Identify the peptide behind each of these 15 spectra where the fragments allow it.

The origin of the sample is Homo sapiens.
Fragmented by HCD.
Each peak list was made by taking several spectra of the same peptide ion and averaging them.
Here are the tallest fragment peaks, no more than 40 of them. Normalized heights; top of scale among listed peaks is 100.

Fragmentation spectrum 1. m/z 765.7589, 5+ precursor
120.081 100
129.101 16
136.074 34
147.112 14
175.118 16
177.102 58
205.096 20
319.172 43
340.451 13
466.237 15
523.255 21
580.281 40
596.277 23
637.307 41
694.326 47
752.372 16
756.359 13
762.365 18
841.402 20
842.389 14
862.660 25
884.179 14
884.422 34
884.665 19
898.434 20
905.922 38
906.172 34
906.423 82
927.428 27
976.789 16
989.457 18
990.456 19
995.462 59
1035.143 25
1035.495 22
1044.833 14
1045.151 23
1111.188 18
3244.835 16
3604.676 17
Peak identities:
imm(F)	120.081
y1	175.118
a2	177.102
b2	205.096
y3	319.172
y4	466.237
y5	523.255
y6	580.281
y7	637.307
y8	694.326
precursor-NH3(5+)	762.365
y9	841.402
y10	898.434
b32(3+)	995.462
y33(3+)	1044.833
y33(3+) isotope	1045.151
Best hit: GFSSGSAVVSGGSRRSTSSFSC[+57.0215]LSRHGGGGGGFGGGGFGSR, very likely, 90%
Chemical formula: C157H242N56O55S; Bond coverage: 11 of 40; Order taken from the database: G1-F2, S3-V8, V9-G31, G39-S40

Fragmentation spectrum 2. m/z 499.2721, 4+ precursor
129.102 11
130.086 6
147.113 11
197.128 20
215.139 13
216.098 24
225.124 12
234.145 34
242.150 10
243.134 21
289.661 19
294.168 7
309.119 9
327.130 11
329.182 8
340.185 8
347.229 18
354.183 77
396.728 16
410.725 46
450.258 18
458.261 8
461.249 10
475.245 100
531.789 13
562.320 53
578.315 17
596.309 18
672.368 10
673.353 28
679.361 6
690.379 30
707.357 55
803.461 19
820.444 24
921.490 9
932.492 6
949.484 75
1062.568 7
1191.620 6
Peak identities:
y1-H2O	129.102
y1-NH3	130.086
y1	147.113
internal EL-CO	215.139
internal QS	216.098
internal EL-H2O	225.124
y2	234.145
internal LQ	242.150
internal EL	243.134
b5(2+)	289.661
b2	294.168
internal LQS	329.182
y3	347.229
b6(2+)	354.183
b7(2+)	410.725
b4	450.258
y4-NH3	458.261
b8(2+)	475.245
b9(2+)	531.789
y5	562.320
b5	578.315
b10(2+)	596.309
y6-H2O	672.368
y6-NH3	673.353
a6	679.361
y6	690.379
b6	707.357
y7	803.461
b7	820.444
a8	921.490
b8	949.484
b9	1062.568
b10	1191.620
Best hit: RHGVQELEIELQSQLSK, near certain, 99%
Chemical formula: C85H144N26O29; Bond coverage: 13 of 16; Order taken from the database: R1-H2, G3-V4, S13-Q14

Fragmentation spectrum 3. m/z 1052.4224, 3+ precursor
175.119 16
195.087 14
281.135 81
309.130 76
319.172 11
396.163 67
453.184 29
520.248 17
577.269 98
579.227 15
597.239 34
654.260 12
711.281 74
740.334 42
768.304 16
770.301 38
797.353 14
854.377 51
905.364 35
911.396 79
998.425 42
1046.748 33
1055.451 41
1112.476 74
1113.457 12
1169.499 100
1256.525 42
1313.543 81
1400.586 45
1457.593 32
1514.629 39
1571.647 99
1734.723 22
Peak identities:
y1	175.119
internal GH	195.087
a4	281.135
b4	309.130
y3	319.172
b5	396.163
b6	453.184
y6	520.248
y7	577.269
b8-H2O	579.227
b8	597.239
b9	654.260
b10	711.281
y8	740.334
b11	768.304
y9	797.353
y10	854.377
b12	905.364
y11	911.396
y12	998.425
precursor-NH3(3+)	1046.748
y13	1055.451
y14	1112.476
y15	1169.499
y16	1256.525
y17	1313.543
y18	1400.586
y19	1457.593
y20	1514.629
y21	1571.647
y22	1734.723
Best hit: GGGHSGGSGGGHSGGSGGNYGGGSGSGGGSGGGYGGGSGSR, near certain, 99%
Chemical formula: C119H175N49O54; Bond coverage: 27 of 40; Order taken from the database: G1-H4, G7-S8, S13-N19, G36-S38, G39-S40

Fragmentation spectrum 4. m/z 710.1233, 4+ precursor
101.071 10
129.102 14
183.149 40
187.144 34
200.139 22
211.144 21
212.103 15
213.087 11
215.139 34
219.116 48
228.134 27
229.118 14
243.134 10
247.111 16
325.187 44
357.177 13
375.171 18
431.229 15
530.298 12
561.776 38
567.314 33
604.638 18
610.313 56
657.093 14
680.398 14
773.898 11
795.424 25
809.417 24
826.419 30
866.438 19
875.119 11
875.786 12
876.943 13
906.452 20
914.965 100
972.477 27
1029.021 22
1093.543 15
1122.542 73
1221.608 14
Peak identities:
imm(Q)	101.071
y1-H2O	129.102
a2	187.144
b2	215.139
internal PLN	325.187
internal NLE	357.177
internal PLNLE	567.314
y15(3+)	610.313
internal PLNLEI	680.398
y12(2+)	773.898
y13(2+)	809.417
y14(2+)	866.438
y22(3+)	875.119
y15-NH3(2+)	906.452
y15(2+)	914.965
y16(2+)	972.477
y17(2+)	1029.021
y18(2+)	1093.543
Best hit: LTPLNLEIDPNAQC[+57.0215]VKQEEKEQIK, very likely, 90%
Chemical formula: C122H205N33O42S; Bond coverage: 8 of 23; Order taken from the database: L1-T2, P3-L6, Q13-K24

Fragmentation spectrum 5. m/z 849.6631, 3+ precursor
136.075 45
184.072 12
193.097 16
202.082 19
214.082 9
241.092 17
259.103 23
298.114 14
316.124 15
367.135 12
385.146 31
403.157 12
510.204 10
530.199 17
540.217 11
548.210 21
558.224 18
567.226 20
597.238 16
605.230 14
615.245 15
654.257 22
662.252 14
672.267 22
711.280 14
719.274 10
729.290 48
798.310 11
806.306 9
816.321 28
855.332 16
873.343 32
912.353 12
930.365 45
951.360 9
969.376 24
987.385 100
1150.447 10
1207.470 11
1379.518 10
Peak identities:
imm(Y)	136.075
b3-H2O	184.072
b3	202.082
b4-H2O	241.092
b4	259.103
b5-H2O	298.114
b5	316.124
b6-H2O	385.146
b6	403.157
y7-H2O	540.217
b7-H2O	548.210
y7	558.224
y8-H2O	597.238
b8-H2O	605.230
y8	615.245
y9-H2O	654.257
b9-H2O	662.252
y9	672.267
y10-H2O	711.280
b10-H2O	719.274
y10	729.290
y11-H2O	798.310
b11-H2O	806.306
y11	816.321
y12-H2O	855.332
y12	873.343
y13-H2O	912.353
y13	930.365
y14-H2O	969.376
y14	987.385
y15	1150.447
y16	1207.470
b20-H2O	1379.518
Best hit: GGSGGSYGGGSGSGGGSGGGYGGGSGGGHSGGSGG, very likely, 90%
Chemical formula: C96H139N37O46; Bond coverage: 14 of 34; Order taken from the database: G1-S3, Y7-G19, H29-G35

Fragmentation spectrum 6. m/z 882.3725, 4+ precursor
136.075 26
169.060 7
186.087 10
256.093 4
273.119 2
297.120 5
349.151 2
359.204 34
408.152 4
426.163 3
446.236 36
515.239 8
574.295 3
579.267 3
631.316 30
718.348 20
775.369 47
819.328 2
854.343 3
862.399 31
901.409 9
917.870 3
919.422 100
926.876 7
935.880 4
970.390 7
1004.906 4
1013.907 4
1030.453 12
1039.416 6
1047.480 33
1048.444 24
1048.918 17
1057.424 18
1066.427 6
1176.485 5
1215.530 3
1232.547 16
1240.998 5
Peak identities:
imm(Y)	136.075
b2-H2O	169.060
internal GQ	186.087
b3-H2O	256.093
internal GQS	273.119
internal YGQ	349.151
y3	359.204
y4	446.236
y11-H2O(2+)	515.239
y5	574.295
y12-H2O(2+)	579.267
y6	631.316
y7	718.348
y8	775.369
b18-H2O(2+)	819.328
y9	862.399
y10-H2O	901.409
y10	919.422
b20-H2O(2+)	926.876
b20(2+)	935.880
b21-H2O(2+)	970.390
b22-H2O(2+)	1013.907
y11-NH3	1030.453
y11	1047.480
b23-H2O(2+)	1057.424
b23(2+)	1066.427
y13-NH3	1215.530
Best hit: EGSSTGQSSSHGQHGSGSSQSSSYGQQGSGSGQSPSR, very likely, 90%
Chemical formula: C134H208N50O63; Bond coverage: 11 of 36; Order taken from the database: E1-Q20, Y24-Q26, P35-R37

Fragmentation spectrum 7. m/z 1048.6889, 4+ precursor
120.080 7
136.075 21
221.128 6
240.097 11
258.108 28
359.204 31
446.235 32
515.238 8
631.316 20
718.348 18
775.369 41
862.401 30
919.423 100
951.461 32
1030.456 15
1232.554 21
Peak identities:
imm(F)	120.080
imm(Y)	136.075
b3-H2O	258.108
y3	359.204
y4	446.235
y11-H2O(2+)	515.238
y6	631.316
y7	718.348
y8	775.369
y9	862.401
y10	919.423
y11-NH3	1030.456
y13	1232.554
Best hit: SSTFDQEGSSTGQSSSHGQHGSGSSQSSSYGQQGSGSGQSPSR, toss-up, 60%

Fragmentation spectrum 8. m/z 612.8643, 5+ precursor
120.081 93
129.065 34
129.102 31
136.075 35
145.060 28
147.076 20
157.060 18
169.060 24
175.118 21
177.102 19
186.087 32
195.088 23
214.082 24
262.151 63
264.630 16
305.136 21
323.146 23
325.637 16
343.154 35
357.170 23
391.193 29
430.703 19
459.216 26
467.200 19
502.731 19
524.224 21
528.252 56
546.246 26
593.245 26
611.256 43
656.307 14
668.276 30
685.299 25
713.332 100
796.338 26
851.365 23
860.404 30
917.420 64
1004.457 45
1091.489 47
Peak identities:
imm(F)	120.081
internal GS	145.060
b2-NH3	169.060
y1	175.118
b2	186.087
internal HG	195.088
y2	262.151
y4(2+)	264.630
b3-H2O	305.136
b3	323.146
b8-H2O(2+)	325.637
y6(2+)	357.170
y3	391.193
y7(2+)	430.703
y8(2+)	459.216
b5	467.200
y9(2+)	502.731
b6	524.224
y4	528.252
y10(2+)	546.246
b7-H2O	593.245
b7	611.256
y5	656.307
b8	668.276
y6	713.332
b9	796.338
y17(2+)	851.365
y7	860.404
y8	917.420
y9	1004.457
y10	1091.489
Best hit: GQHGSGSGQSSGFGQHGSGSGQSSGFGQHESR, near certain, 99%
Chemical formula: C121H178N46O49; Bond coverage: 18 of 31; Order taken from the database: G1-Q2, G4-S5, S10-Q15, H16-Q22

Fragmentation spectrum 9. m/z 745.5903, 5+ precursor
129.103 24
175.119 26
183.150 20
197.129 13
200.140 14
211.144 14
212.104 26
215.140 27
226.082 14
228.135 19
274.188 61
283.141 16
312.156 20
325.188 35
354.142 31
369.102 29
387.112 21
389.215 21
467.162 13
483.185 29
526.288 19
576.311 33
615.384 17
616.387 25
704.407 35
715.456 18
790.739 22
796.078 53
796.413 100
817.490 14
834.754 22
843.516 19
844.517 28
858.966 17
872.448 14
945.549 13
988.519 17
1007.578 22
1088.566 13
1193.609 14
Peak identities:
y1	175.119
internal PNA	283.141
b3-H2O	312.156
internal PLN	325.188
b5-H2O	526.288
y5	576.311
y6	704.407
y20(3+)	796.078
y20(3+) isotope	796.413
y7	817.490
y14(2+)	858.966
y8	945.549
y16(2+)	988.519
y20(2+)	1193.609
Best hit: ESLLTPLNLEIDPNAQC[+57.0215]VKQEEKEQIKSLNSR, very likely, 90%
Chemical formula: C158H267N45O56S; Bond coverage: 8 of 31; Order taken from the database: E1-D12, P13-Q16, C17-V18, K19-E24, S28-S31

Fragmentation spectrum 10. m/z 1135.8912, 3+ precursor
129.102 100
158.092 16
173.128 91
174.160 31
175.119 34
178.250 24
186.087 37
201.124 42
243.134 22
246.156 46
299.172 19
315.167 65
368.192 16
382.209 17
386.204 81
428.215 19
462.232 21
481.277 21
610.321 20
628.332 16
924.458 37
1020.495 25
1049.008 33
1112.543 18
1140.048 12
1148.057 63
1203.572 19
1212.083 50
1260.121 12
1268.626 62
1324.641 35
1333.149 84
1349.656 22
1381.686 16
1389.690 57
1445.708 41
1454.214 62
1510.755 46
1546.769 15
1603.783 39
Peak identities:
internal NA-CO	158.092
a2	173.128
internal NA	186.087
b2	201.124
internal LE	243.134
internal NAL	299.172
b3	315.167
b4-H2O	368.192
b4	386.204
internal NALE	428.215
b5-H2O	481.277
b6-H2O	610.321
b6	628.332
y19(2+)	1112.543
y20(2+)	1148.057
y21-NH3(2+)	1203.572
y21(2+)	1212.083
y22-NH3(2+)	1260.121
y22(2+)	1268.626
y23-NH3(2+)	1324.641
y23(2+)	1333.149
y24(2+)	1389.690
y25-NH3(2+)	1445.708
y25(2+)	1454.214
y26(2+)	1510.755
Best hit: TVNALEIELQAQHSM[+15.9949]RDALESTLAETEARY, very likely, 90%
Chemical formula: C143H233N41O53S; Bond coverage: 10 of 29; Order taken from the database: T1-V2, Q12-Y30

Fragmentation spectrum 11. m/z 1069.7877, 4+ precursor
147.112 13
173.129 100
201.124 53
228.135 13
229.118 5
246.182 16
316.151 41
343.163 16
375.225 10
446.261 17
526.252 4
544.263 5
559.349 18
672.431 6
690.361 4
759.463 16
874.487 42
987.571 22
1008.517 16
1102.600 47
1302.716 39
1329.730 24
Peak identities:
y1	147.112
internal IS-CO	173.129
internal IS	201.124
internal NL	228.135
internal LD	229.118
y2	246.182
internal VTD	316.151
internal NLD	343.163
y3	375.225
y4	446.261
y5	559.349
y6	672.431
y7	759.463
y8	874.487
y9	987.571
y10	1102.600
y12	1329.730
Best hit: LYDAEISQIHQSVTDTNVILSM[+15.9949]DNSRNLDLDSIIAEVK, very likely, 90%
Chemical formula: C182H299N49O67S; Bond coverage: 11 of 37; Order taken from the database: L1-R26, N27-L28

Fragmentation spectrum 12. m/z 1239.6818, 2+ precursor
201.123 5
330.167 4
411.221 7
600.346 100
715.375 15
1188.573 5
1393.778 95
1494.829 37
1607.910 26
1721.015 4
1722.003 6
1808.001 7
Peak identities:
a2	201.123
b3	330.167
b4-H2O	411.221
y5	600.346
y6	715.375
y12	1393.778
y13	1494.829
y14	1607.910
y15	1721.015
y15 isotope	1722.003
Best hit: EVTVNQSLLTPLNLQIDPSIQR, very likely, 90%
Chemical formula: C108H184N30O36; Bond coverage: 7 of 21; Order taken from the database: E1-T3, V4-S7, P11-I16, P18-R22

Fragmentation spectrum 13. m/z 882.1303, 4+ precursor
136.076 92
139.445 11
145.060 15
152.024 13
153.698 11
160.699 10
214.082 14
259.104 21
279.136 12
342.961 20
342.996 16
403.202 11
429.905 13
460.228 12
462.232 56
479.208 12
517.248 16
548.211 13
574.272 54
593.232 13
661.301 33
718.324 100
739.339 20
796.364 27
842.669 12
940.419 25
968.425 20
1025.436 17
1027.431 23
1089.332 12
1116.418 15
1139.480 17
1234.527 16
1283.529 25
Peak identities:
imm(Y)	136.076
internal SG	145.060
internal SGGG	259.104
y5	403.202
y6	460.228
y7	517.248
y8	574.272
y9	661.301
y10	718.324
b28(3+)	796.364
y12	968.425
y13	1025.436
y15	1139.480
y17	1283.529
Best hit: TSHTTISGGGSRGGGGGGYGSGGSSYGSGGGSYGSGGGGGGGR, toss-up, 60%

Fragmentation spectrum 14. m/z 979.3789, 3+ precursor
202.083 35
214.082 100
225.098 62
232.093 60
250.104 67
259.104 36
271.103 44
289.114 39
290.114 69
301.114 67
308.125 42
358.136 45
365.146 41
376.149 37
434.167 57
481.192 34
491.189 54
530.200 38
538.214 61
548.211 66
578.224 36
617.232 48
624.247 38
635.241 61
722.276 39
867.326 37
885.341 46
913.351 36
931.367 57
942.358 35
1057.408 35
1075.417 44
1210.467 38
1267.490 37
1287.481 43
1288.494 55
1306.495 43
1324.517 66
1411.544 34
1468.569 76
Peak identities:
internal GSG	202.083
y3-H2O	232.093
y3	250.104
internal GSGG	259.104
internal SGGS	289.114
b3-H2O	290.114
b3	308.125
b4	365.146
y5-H2O	376.149
b5-H2O	434.167
y6	481.192
b6-H2O	491.189
y7	538.214
b7-H2O	548.211
b8-H2O	635.241
b9-H2O	722.276
b10-H2O	885.341
y34(3+)	931.367
b11-H2O	942.358
y15	1210.467
y16	1267.490
b16-H2O	1287.481
b16-H2O isotope	1288.494
y17-H2O	1306.495
y17	1324.517
y18	1411.544
b17	1468.569
Best hit: GSYGSGGSSYGSGGGSYGSGGGGGGHGSYGSGSSSG, very likely, 90%
Chemical formula: C116H162N38O53; Bond coverage: 11 of 35; Order taken from the database: G1-S2, S5-Y17, G22-Y29, S31-S33, S34-G36

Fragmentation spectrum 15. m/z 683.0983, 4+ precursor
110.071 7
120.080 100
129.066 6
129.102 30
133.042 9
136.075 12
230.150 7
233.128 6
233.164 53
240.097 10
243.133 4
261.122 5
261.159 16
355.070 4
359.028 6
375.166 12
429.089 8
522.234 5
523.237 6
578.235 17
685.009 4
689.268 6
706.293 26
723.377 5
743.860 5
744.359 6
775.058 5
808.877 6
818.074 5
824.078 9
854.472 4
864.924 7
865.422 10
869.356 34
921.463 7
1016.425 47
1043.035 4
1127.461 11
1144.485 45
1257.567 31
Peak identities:
imm(F)	120.080
imm(C(cam))	133.042
imm(Y)	136.075
internal TK	230.150
a2	233.164
internal LE	243.133
b2	261.159
y4	578.235
y5-NH3	689.268
y5	706.293
y11(2+)	743.860
y11(2+) isotope	744.359
y13(2+)	864.924
y13(2+) isotope	865.422
y6	869.356
y14(2+)	921.463
y7	1016.425
y8-NH3	1127.461
y8	1144.485
y9	1257.567
Best hit: FLEQQNKLLETKLQFYQNREC[+57.0215], near certain, 99%
Chemical formula: C121H189N33O37S; Bond coverage: 10 of 20; Order taken from the database: F1-L2, E3-K7, L9-E10, T11-K12, N18-C21